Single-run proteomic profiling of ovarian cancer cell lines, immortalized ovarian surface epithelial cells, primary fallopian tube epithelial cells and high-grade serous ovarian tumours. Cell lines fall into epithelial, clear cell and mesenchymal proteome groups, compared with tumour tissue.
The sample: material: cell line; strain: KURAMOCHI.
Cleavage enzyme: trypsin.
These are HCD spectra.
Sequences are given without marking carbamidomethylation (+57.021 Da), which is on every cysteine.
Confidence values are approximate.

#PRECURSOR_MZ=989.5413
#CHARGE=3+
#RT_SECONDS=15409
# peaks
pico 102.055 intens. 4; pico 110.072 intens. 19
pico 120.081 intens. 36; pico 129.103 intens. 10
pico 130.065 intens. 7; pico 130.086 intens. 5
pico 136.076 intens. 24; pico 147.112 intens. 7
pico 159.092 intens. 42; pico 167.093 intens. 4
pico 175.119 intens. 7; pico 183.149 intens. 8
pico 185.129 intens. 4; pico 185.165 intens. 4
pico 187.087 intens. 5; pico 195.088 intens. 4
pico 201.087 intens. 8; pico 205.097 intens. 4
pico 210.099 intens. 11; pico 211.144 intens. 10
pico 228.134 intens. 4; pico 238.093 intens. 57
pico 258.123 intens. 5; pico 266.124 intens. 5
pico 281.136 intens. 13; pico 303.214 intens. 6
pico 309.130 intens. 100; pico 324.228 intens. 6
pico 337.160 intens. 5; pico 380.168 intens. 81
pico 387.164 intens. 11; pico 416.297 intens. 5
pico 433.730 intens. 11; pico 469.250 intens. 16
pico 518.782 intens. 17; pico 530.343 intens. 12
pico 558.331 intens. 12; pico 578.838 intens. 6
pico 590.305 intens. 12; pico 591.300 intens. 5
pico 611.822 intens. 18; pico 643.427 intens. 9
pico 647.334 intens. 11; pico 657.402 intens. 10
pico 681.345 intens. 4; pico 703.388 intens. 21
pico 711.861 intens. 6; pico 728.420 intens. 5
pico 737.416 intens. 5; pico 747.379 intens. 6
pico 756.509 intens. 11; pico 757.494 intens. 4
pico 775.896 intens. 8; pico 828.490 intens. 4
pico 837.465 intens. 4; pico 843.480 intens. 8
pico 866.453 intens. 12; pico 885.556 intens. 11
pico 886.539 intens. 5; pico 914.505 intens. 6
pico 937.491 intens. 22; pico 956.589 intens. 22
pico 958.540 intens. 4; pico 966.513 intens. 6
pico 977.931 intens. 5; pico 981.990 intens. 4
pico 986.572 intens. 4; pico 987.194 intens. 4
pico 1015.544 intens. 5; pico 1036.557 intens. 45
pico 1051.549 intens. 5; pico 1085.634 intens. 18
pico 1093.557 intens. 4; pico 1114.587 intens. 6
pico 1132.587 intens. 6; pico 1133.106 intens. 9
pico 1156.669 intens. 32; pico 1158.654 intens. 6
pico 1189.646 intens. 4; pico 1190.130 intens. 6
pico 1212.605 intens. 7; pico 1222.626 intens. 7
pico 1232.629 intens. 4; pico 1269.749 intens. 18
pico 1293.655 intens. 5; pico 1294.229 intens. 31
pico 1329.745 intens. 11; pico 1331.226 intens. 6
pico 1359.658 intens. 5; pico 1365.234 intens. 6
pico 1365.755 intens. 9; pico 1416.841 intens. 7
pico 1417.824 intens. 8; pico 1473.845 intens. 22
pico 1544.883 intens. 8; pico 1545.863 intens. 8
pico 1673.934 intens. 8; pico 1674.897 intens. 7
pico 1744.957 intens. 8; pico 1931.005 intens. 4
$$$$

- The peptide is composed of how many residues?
  The peptide is 27 residues long.

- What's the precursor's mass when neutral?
  2965.602 Da, i.e. (m/z − 1.00728) × 3.

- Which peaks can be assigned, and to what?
  147.112 is y1+ +K, 303.214 is y2+ +R, 416.297 is y3+ +L, 530.343 is y4+ +N, 643.427 is y5+ +L, 756.509 is y6+ +L, 885.556 is y7+ +E, 956.589 is y8+ +A, 1085.634 is y9+ +E, 1156.669 is y10+ +A, 578.838 is y10++, 1269.749 is y11+ +L, 1416.841 is y12+ +F, 1473.845 is y13+ +G, 737.416 is y13++, 1544.883 is y14+ +A, 1673.934 is y15+ +E, 837.465 is y15++, 1744.957 is y16+ +A, 1015.544 is y18++ +VW, 1294.229 is y23++, 1329.745 is y24++ +A, 1365.234 is y25++ +A, 238.093 is b2+ +(carb)-GH, 309.130 is b3+ +A, 380.168 is b4+ +A, 590.305 is b6+ +PI, 703.388 is b7+ +L, 866.453 is b8+ +Y, 433.730 is b8++, 937.491 is b9+ +A, 469.250 is b9++, 1036.557 is b10+ +V, 518.782 is b10++, 1222.626 is b11+ +W, 611.822 is b11++, 1293.655 is b12+ +A, 647.334 is b12++, 711.861 is b13++ +E, 747.379 is b14++ +A, 775.896 is b15++ +G, 129.103 is y1-H2O+, 130.086 is y1-NH3+, 728.420 is y13-H2O++, 210.099 is a2+, 281.136 is a3+, 183.149 is int. PI-CO, 185.129 is int. LA, 201.087 is int. AE, 205.097 is int. GF, 211.144 is int. PI, 228.134 is int. LN, 258.123 is int. WA, 324.228 is int. PIL, 387.164 is int. WAE, 558.331 is int. PILYA, 657.402 is int. PILYAV, 102.055 is immonium E, 110.072 is immonium H, 120.081 is immonium F, 136.076 is immonium Y, 159.092 is immonium W

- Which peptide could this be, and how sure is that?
  (carb)-GHAAPILYAVWAEAGFLAEAELLNLRK [near certain]

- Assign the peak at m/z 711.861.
  m/z 711.861 is due to b13++, that is, the first 13 residues (GHAAPILYAVWAE), charge 2+.

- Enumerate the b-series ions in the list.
  b2, b3, b4, b6, b7, b8, b9, b10, b11, b12, b13, b14 and b15.

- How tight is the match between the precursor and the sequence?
  The deviation from the calculated m/z of 989.5344 is +7.0 ppm.

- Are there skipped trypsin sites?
  1 missed, following R26.